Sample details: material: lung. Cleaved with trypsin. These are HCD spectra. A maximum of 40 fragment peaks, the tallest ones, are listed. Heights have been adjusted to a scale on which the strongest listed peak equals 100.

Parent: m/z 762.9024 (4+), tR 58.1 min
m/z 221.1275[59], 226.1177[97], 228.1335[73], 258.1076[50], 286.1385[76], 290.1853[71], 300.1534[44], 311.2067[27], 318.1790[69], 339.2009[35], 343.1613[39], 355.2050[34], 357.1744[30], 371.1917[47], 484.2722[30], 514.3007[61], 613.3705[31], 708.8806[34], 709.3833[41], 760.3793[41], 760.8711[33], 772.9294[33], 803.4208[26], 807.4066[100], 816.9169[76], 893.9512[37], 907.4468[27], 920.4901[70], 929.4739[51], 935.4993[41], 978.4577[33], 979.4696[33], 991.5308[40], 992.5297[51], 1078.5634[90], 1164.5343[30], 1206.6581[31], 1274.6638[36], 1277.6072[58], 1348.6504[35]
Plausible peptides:
#1 [Carbamidomethyl]-KVADALANAAGHLDDLPGALSALSDLHAHK (confidence 0.35)
#2 none of these (confidence 0.65)
Measured neutral mass: 3047.580 Da
Explained peaks:
  355.2050 y3
  807.4066 y7
  920.4901 y8
  991.5308 y9
  1078.5634 y10
  708.8806 y14^2
  760.3793 b15^2
  816.9169 b16^2
  893.9512 b18^2
  929.4739 b19^2
  339.2009 b3-17
  709.3833 b7-17
  226.1177 int(PGA)
  258.1076 int(ADA)
  286.1385 int(VAD)
  300.1534 int(DAL)
  357.1744 int(VADA)
  371.1917 int(ADAL)